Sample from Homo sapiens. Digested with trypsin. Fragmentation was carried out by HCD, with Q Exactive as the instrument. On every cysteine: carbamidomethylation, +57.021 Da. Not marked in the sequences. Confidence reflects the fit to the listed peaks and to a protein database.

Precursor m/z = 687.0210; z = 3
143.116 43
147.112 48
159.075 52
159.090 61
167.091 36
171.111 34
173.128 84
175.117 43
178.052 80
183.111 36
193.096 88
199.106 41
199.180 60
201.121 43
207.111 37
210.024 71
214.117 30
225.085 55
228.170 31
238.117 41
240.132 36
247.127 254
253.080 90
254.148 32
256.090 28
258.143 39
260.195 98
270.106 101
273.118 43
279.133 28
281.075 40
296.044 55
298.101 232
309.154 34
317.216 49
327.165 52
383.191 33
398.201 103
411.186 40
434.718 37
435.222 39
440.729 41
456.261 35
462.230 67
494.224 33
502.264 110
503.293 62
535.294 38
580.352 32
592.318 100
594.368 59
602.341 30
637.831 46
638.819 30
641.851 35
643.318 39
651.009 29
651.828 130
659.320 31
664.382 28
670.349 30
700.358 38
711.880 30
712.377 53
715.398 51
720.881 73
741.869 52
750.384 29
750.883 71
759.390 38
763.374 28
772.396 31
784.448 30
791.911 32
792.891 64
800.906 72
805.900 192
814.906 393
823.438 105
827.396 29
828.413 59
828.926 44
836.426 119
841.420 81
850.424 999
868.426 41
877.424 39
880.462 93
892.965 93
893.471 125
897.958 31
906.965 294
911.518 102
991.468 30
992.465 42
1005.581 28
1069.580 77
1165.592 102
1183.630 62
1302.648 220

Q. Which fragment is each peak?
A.
- y2 +LD, 247.127
- b5, 580.352
- b8 +AGD, 823.438
- b9 +G, 880.462
- b9^2+, 440.729
- b12 +VGE, 1165.592
- b13 +H, 1302.648
- b13^2+, 651.828
- b14^2+ +P, 700.358
- b15^2+ +T, 750.883
- b16^2+ +Q, 814.906
- b17^2+ +A, 850.424
- b18^2+ +L, 906.965
- b15-H2O^2+, 741.869
- b16-H2O^2+, 805.900
- b17-H2O^2+, 841.420
- b18-H2O^2+, 897.958
- PT-CO internal, 171.111
- PT internal, 199.106
- GVG internal, 214.117
- PTQ-H2O internal, 309.154
- PTQ internal, 327.165
- PTQA internal, 398.201

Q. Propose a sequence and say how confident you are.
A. RPVINAGDGVGEHPTQALLD
Assignment confidence: high, 99%

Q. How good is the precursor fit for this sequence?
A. Taking 687.0237 as the calculated m/z, the error equals -4.0 ppm.

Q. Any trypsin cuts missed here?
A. Zero missed sites.

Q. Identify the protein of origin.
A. Multifunctional protein CAD (CAD, P27708), residues 2040 to 2059.

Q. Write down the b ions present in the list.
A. b5, b8, b9, b12, b13, b14, b15, b16, b17 and b18.